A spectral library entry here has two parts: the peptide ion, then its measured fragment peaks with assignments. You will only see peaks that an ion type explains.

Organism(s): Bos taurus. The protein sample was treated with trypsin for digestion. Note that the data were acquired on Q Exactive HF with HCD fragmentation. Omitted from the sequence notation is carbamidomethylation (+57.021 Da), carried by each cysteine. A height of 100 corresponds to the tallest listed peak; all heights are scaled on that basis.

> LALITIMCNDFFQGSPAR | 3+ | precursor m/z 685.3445
120.081 90 F immonium
157.134 17 a2
175.119 38 y1
185.128 64 b2
298.212 38 b3
343.211 25 y3
487.262 100 y5
494.333 26 b5-H2O
598.294 24 y6-NH3
615.323 62 y6
762.386 69 y7
909.451 25 y8
1138.514 15 y10
1298.562 14 y11
Estimated probability: 99%